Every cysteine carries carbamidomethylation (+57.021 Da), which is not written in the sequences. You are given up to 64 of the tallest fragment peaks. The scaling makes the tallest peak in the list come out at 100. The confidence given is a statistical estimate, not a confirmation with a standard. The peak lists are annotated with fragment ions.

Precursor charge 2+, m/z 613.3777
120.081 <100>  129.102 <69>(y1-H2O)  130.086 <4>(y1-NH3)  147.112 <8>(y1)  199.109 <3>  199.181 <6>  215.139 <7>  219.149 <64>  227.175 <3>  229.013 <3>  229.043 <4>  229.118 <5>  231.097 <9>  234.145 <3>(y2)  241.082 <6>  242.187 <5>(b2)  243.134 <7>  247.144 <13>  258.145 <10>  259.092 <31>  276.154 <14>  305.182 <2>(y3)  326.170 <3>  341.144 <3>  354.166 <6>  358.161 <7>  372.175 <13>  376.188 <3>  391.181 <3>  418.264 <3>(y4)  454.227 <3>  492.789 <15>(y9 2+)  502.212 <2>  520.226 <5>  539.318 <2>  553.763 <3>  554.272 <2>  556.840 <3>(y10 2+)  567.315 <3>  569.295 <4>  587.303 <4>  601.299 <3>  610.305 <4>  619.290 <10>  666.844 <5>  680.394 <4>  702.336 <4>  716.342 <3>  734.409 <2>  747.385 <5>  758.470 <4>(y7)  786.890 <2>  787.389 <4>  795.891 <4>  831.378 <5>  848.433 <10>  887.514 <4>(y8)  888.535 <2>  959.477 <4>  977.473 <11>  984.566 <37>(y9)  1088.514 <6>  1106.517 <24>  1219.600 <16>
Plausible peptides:
  LKPENLLLASK (strong)
Formula: C56H100N14O16; Theoretical neutral mass: 1224.7442 Da; Mass error: -2.7 ppm; Explained intensity: 25%; Precursor neutral mass: 1224.741 Da; Termini: one end was not made by the enzyme

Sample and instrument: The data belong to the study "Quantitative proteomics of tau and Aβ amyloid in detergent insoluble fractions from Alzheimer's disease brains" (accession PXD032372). The biological material was derived from Homo sapiens. Experimental condition: material: frontal cortex; clinical group: Alzheimer's disease. The enzyme used for digestion was trypsin. Instrument: Orbitrap Eclipse; fragmentation: HCD.